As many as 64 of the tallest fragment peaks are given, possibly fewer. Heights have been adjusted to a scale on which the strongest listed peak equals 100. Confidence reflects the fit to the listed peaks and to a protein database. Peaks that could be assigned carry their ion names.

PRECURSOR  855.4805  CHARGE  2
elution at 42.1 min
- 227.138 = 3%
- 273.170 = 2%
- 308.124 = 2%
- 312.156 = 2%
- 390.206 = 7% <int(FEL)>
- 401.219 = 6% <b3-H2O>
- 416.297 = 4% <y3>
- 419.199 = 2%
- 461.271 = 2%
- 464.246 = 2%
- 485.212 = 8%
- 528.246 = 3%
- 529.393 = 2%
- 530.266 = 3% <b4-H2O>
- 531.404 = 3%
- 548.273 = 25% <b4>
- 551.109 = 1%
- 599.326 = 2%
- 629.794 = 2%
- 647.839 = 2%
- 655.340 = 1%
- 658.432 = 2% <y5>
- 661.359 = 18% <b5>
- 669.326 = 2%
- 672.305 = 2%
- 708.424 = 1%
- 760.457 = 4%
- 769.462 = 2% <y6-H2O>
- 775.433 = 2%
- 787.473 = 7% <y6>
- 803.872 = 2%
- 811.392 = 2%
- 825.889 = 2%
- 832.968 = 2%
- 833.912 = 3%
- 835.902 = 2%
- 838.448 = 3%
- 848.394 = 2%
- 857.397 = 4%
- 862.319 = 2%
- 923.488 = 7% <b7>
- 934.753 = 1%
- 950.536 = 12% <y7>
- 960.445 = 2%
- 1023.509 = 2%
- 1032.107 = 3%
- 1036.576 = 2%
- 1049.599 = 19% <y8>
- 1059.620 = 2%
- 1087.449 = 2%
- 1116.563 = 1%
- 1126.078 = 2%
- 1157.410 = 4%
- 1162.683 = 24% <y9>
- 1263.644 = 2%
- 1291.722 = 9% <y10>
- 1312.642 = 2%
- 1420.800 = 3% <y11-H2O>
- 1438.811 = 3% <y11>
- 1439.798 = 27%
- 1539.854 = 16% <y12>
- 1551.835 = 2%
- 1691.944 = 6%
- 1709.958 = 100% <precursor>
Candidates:
1. (cam)-ITFELVYEELLKR, probability 90%
Modified residues: carbamidomethylation on the N-terminus
Molecular formula: C80H128N18O23
Calculated monoisotopic mass: 1708.9400 Da
Protein: Inter-alpha-trypsin inhibitor heavy chain H4 (ITIH4, Q14624)
Protein positions: 140-152
Species: Homo sapiens
Order not shown by the fragments: E9-L10, L11-R13

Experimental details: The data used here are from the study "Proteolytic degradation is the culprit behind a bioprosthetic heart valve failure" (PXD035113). The sample comes from Homo sapiens. The peptides result from digestion with trypsin. The instrument was maXis.